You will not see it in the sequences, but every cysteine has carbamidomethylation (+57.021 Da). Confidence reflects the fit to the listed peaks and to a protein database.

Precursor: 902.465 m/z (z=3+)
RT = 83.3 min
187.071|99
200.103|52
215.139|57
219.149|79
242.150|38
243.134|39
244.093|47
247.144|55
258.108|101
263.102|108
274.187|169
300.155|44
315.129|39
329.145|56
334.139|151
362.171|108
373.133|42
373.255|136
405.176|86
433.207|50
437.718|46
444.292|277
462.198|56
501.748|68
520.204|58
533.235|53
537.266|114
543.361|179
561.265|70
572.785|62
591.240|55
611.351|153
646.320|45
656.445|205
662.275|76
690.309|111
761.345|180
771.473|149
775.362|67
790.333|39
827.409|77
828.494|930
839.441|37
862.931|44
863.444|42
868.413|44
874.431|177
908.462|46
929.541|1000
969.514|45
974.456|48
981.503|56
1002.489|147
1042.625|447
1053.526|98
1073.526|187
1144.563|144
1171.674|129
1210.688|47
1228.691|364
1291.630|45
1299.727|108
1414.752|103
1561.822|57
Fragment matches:
- y2, 274.187
- y3, 373.255
- y4, 444.292
- y5, 543.361
- y6, 656.445
- y7, 771.473
- y8, 828.494
- y9, 929.541
- y10, 1042.625
- y11, 1171.674
- y12, 1228.691
- y13, 1299.727
- y14, 1414.752
- y15, 1561.822
- b2, 247.144
- b3, 362.171
- b4, 433.207
- b5, 561.265
- b6, 690.309
- b7, 761.345
- b8, 874.431
- b9, 1002.489
- b10, 1073.526
- b11, 1144.563
- b12, 1291.630
- y12-H2O, 1210.688
- a2, 219.149
- int DA, 187.071
- int AQ, 200.103
- int LT, 215.139
- int LQ, 242.150
- int EL, 243.134
- int DAG, 244.093
- int QE, 258.108
- int FD, 263.102
- int GEL, 300.155
- int DAQ, 315.129
- int AQE, 329.145
- int FDA, 334.139
- int DAGE, 373.133
- int AAFD, 405.176
- int FDAQ, 462.198
Candidates:
1. VFDAQEALQAAFDAGELTGDLVAVVR | 0.99
Modifications: none | Molecular formula: C120H189N31O40 | Bond coverage: 23 of 25 | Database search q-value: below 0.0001 | From protein: Phosphogluconate dehydratase (edd1, Q0KCF2) | Protein positions: 454-479 | Organism: Cupriavidus necator

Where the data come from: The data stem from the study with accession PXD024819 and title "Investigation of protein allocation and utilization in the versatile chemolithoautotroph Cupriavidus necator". Derived from Cupriavidus necator H16. Protein cleavage by trypsin. The fragmentation method was HCD, and the measurements were made on Q Exactive HF.